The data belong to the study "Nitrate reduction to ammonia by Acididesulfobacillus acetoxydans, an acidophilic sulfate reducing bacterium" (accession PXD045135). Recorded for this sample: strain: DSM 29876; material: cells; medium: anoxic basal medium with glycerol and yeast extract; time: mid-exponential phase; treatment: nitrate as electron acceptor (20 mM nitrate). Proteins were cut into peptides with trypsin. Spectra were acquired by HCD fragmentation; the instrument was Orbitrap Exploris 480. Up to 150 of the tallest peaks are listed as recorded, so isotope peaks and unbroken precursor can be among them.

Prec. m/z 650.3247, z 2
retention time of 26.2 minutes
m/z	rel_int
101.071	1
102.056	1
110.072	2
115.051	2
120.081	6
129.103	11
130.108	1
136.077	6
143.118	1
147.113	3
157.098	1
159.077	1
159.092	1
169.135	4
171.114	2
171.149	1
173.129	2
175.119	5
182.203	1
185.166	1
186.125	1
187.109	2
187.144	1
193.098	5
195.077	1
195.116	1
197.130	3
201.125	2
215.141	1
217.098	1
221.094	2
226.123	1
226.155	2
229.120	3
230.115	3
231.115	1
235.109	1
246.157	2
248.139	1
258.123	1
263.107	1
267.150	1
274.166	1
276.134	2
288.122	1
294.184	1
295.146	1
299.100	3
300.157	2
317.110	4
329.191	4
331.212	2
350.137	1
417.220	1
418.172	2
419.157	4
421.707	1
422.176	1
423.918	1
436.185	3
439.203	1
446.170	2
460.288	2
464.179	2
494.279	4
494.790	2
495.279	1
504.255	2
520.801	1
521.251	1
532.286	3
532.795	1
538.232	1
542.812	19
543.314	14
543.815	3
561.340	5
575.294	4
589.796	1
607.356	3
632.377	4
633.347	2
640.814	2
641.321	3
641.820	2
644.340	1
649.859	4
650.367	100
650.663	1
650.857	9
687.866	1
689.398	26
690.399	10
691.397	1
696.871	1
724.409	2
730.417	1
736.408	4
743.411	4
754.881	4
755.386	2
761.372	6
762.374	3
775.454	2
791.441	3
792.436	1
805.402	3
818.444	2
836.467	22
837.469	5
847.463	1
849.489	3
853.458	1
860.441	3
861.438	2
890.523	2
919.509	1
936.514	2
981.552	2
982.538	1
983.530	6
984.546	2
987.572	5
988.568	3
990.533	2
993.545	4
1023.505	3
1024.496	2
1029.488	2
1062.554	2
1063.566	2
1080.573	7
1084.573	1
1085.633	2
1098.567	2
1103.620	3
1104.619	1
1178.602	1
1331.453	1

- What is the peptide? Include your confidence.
  GGSDFFGATTIAR, 0.99

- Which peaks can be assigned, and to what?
  175.119 y1; 246.157 y2; 460.288 y4; 561.340 y5; 632.377 y6; 689.398 y7; 836.467 y8; 983.530 y9; 1098.567 y10; 115.051 b2; 317.110 b4; 464.179 b5; 299.100 b4-H2O; 446.170 b5-H2O; 436.185 a5; 641.321 parent-H2O²⁺; 230.115 internal GAT; 350.137 internal SDF; 120.081 F immonium; 641.820 parent-H2O²⁺ iso1; 690.399 y7 iso1; 691.397 y7 iso2; 837.469 y8 iso1
Likely interfering peptide: QFYVWASGGGAR/2 at m/z 649.82, with 276.134 b2; 417.220 y5; 439.203 b3; 504.255 y6; 575.294 y7; 761.372 y8; 860.441 y9; 1023.505 y10